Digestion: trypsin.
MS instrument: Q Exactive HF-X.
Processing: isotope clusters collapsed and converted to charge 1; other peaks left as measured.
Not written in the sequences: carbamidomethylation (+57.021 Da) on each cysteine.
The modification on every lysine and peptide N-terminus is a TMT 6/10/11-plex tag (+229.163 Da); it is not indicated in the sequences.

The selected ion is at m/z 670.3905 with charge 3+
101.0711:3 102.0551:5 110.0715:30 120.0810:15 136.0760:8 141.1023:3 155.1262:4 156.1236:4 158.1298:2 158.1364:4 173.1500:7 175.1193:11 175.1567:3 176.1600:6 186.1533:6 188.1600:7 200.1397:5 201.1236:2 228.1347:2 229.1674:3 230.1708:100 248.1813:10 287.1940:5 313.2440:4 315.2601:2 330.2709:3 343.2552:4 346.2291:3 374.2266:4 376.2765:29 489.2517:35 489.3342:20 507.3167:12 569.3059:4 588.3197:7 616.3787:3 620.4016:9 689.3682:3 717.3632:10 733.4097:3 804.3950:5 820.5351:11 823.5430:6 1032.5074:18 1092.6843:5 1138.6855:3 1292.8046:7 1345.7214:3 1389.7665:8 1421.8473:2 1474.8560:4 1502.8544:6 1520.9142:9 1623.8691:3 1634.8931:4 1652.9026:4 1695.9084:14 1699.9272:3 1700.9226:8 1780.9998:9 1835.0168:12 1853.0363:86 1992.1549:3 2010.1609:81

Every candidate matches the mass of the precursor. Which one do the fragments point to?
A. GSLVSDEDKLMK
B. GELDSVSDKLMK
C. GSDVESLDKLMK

Option C. The counts of b and y ions that match are 10 for A, 9 for B and 17 for C.

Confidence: 99%
Peaks accounted for:
immonium E 102.0551
tag ion 230.1708
b1 287.1940
a2 346.2291
b2 374.2266
y1 376.2765
b3 489.2517
y4++ 489.3342
y2 507.3167
b4 588.3197
y3 620.4016
a5 689.3682
b5 717.3632
b6 804.3950
b8 1032.5074
y5 1092.6843
y7 1292.8046
b9 1389.7665
y8 1421.8473
a10 1474.8560
b10 1502.8544
y9 1520.9142